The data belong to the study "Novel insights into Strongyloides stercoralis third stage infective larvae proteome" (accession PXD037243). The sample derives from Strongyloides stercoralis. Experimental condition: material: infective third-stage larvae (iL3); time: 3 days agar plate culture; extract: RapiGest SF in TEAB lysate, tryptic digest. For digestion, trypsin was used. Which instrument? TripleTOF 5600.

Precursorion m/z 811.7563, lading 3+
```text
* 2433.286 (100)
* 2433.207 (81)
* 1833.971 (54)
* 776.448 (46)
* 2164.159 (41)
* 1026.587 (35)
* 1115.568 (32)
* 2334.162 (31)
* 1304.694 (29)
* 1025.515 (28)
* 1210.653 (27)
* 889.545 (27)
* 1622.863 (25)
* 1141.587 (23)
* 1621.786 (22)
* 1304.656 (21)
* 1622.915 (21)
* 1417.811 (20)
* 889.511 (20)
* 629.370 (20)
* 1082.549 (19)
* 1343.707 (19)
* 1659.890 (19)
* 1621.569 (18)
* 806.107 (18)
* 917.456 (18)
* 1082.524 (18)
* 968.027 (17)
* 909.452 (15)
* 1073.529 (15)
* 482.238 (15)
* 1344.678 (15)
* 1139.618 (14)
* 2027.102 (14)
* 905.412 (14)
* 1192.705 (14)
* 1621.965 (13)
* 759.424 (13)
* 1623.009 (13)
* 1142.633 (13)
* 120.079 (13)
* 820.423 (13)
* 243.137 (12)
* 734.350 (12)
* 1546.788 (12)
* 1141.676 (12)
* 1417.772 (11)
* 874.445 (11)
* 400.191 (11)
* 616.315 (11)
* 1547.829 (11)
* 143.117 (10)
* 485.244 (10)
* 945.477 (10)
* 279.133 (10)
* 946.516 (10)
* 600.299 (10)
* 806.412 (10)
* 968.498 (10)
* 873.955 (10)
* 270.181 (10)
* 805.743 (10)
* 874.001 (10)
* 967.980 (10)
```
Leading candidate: VGLNDTSSLELYDHIFNINLR [99%]
PTMs: none | Chemical formula: C108H169N29O35 | Mass error: +5.5 ppm | Backbone bonds with an ion: 14 of 20 | Protein match: 3-oxoacyl-[acyl-carrier-protein] reductase (A0A0K0ESQ6) | Organism: Strongyloides stercoralis
Matched peaks:
120.079 → Imm-F
270.181 → b3
600.299 → b6
629.370 → y5
759.424 → y6-17
776.448 → y6
805.743 → parent-18^3+
873.955 → y14^2+
889.511 → y7
1025.515 → y17^2+
1026.587 → y8
1073.529 → b19^2+
1082.549 → y18^2+
1304.656 → y10
1417.772 → y11
1546.788 → y12
1659.890 → y13
1833.971 → y15
2334.162 → y20